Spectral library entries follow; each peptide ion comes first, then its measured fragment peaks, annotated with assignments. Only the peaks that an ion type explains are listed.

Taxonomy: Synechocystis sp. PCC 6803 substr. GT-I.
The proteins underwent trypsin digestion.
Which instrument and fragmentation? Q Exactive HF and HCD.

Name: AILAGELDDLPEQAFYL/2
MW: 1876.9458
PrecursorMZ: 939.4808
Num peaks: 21
136.076 100 imm(Y)
157.134 9 a2
185.129 33 b2
227.103 15 int PE
283.144 28 int FY-CO
295.165 62 y2
298.213 36 b3
300.154 8 int GEL
311.139 14 int FY
355.161 75 int PEQ
369.249 13 b4
426.198 28 int PEQA
527.319 8 a6
555.314 28 b6
573.267 13 int PEQAF
668.395 9 b7
736.334 8 int PEQAFY
867.423 10 y7
898.451 37 b9
1011.540 63 b10
1436.732 12 b14
Assignment confidence: high, 99%

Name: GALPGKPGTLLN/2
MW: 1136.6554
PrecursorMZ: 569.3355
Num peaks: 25
86.097 100 imm(L/I)
87.056 3 imm(N)
101.071 4 a2
129.066 4 b2
133.061 23 y1
186.124 2 int GK
227.176 2 int LL
229.118 2 y2-NH3
242.150 7 b3
246.145 8 y2
283.177 11 int PGK
339.203 2 b4
369.214 3 int PGTL
440.251 7 y9-NH3^2
448.764 37 y9^2
482.298 5 int PGTLL
538.300 2 int PGKPGT
597.326 2 y6-NH3
614.351 15 y6
742.448 2 y7
799.469 5 y8
878.510 2 y9-H2O
879.498 5 y9-NH3
892.525 4 b10
896.521 32 y9
Assignment confidence: high, 99%

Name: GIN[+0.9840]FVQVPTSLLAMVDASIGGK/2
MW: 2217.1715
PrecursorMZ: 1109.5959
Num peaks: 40
171.113 1 b2
200.140 4 int VQ-CO
228.134 11 int VQ
235.108 6 int N[+0.9840]F-CO
261.156 5 y3
263.103 7 int N[+0.9840]F
286.139 2 b3
327.203 3 int VQV
362.171 7 int N[+0.9840]FV
374.240 3 y4
375.203 2 int FVQ
405.213 5 a4
433.207 5 b4
461.271 4 y5
490.230 8 int N[+0.9840]FVQ
512.309 2 int PTSLL
532.315 6 y6
583.343 4 int PTSLLA
632.342 4 a6
643.311 4 b6-NH3
647.334 10 y7
660.335 5 b6
730.395 2 y15^2
731.408 5 a7
741.391 6 b7-H2O
746.405 7 y8
759.403 12 b7
877.448 6 y9
893.499 7 y18^2
948.482 10 y10
1061.563 6 y11
1174.647 3 y12
1261.683 4 y13
1362.733 3 y14
1441.777 5 y15-H2O
1459.783 100 y15
1558.851 15 y16
1669.897 4 y17-NH3
1686.914 8 y17
1785.984 5 y18
Assignment confidence: high, 98%

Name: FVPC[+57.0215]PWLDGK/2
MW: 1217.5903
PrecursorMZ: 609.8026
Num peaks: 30
86.097 12 imm(L/I)
120.081 70 imm(F)
129.102 4 y1-H2O
133.043 1 imm(C(cam))
147.113 4 y1
186.124 2 y2-H2O
204.135 19 y2
219.150 91 a2
230.096 31 int PC[+57.0215]-CO
247.144 19 b2
258.091 58 int PC[+57.0215]
284.139 5 int PW
319.162 8 y3
358.192 3 y6^2
397.223 6 int PWL
429.204 1 y7-H2O^2
432.244 8 y4
438.208 5 y7^2
486.734 51 y8^2
512.251 15 int PWLD
541.222 6 int PC[+57.0215]PW
618.324 3 y5
654.306 5 int PC[+57.0215]PWL
697.367 5 y6-H2O
715.378 100 y6
769.332 10 int PC[+57.0215]PWLD
858.386 2 y7-NH3
875.407 13 y7
954.451 3 y8-H2O
972.461 50 y8
Assignment confidence: high, 99%